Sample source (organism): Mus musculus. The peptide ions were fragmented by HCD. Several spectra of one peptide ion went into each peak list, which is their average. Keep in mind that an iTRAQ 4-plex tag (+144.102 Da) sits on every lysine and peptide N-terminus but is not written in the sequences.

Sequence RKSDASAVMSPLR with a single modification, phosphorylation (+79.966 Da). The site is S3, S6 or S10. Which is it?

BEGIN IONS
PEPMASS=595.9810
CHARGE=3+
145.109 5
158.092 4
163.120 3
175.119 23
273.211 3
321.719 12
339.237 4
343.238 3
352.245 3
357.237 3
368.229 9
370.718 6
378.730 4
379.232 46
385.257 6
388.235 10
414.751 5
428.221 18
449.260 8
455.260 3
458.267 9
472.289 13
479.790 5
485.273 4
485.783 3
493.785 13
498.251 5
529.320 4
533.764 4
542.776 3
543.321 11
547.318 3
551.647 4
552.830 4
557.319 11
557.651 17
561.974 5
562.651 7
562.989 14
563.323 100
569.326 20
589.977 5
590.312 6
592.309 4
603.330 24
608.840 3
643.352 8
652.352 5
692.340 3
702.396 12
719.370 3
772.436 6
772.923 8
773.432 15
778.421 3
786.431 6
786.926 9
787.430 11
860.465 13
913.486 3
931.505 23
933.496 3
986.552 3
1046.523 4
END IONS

Position of the modification: S3. Written out: RKS[Phospho]DASAVMSPLR. Fits S3, not S6: b4++ at 428.221, y8 at 860.465 and y9 at 931.505. A fit to b4++ at 428.221, y5 at 603.330 and y9 at 931.505 is obtained with S3 and not with S10.

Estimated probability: 0.99
Assignments:
* 175.12 = y1
* 385.26 = y3
* 472.29 = y4
* 603.33 = y5
* 702.40 = y6
* 773.43 = y7
* 860.47 = y8
* 931.51 = y9
* 1046.52 = y10
* 428.22 = b4++
* 542.78 = b7++
* 592.31 = b8++
* 158.09 = y1-NH3
* 368.23 = y3-NH3
* 455.26 = y4-NH3
* 913.49 = y9-H2O
* 321.72 = b3-H3PO4++
* 379.23 = b4-H3PO4++
* 414.75 = b5-H3PO4++
* 458.27 = b6-H3PO4++
* 498.25 = b6-H2O++
* 493.79 = b7-H3PO4++
* 533.76 = b7-H2O++
* 543.32 = b8-H3PO4++
* 608.84 = b9-H3PO4++
* 652.35 = b10-H3PO4++
* 692.34 = b10-H2O++
* 563.32 = precursor-H3PO4+++
* 589.98 = precursor-H2O+++
* 590.31 = precursor-NH3+++
* 145.11 = whole tag